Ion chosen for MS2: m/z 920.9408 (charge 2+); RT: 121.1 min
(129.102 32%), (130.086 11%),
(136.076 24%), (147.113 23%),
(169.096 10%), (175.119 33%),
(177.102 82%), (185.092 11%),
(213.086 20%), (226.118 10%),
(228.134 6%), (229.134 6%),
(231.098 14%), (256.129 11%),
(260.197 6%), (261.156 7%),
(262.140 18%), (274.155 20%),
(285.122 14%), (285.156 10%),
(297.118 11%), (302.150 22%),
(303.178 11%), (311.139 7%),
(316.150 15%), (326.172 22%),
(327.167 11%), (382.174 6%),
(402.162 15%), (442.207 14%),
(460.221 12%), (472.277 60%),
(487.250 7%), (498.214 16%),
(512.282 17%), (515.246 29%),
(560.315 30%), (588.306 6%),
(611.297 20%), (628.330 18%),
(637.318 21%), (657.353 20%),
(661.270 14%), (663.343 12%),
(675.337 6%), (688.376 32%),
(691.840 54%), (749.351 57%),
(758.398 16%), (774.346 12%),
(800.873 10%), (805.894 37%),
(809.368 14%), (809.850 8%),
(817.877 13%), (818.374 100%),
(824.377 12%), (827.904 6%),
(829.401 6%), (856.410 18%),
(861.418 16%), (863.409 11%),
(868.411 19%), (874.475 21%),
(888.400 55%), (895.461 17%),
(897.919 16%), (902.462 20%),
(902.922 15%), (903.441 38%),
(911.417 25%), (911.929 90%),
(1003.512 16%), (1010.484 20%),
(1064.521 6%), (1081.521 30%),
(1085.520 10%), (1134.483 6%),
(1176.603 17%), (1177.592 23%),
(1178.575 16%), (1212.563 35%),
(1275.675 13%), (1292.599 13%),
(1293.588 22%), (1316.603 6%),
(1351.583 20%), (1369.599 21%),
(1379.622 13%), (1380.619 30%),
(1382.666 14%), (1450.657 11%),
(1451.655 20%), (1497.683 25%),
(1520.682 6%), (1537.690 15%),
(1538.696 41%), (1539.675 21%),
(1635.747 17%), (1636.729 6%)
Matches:
1) ETLN(+0.98)GLMADHTGQPLDK (secure)
Precursor error: -0.1 ppm; Explained intensity: 36%; Stretches of unproven order: G5-L6, G12-Q13, P14-L15
Fragment annotation: y1-H2O+ at 129.10, y1-NH3+ at 130.09, y1+ at 147.11, b2-H2O+ at 213.09, b2+ at 231.10, y2+ at 262.14, int(GLM) at 302.15, b3-H2O+ at 326.17, y4+ at 472.28, b5-H2O+ at 498.21, b6-H2O+ at 611.30, y6+ at 657.35, y13++ at 691.84, y14++ at 749.35, y7+ at 758.40, y15++ at 805.89, y16++ at 856.41, y8+ at 895.46, precursor-H2O++ at 911.93, y9+ at 1010.48, y10+ at 1081.52, y11+ at 1212.56, b13-H2O+ at 1351.58, b13+ at 1369.60, y13+ at 1382.67, y14+ at 1497.68

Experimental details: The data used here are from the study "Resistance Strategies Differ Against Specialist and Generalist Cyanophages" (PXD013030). Experimental condition: organism: Synechococcus; treatment: cyanophage infection. Proteins were cut into peptides with trypsin. Mass spectrometer: Q Exactive. Fragmentation method: HCD.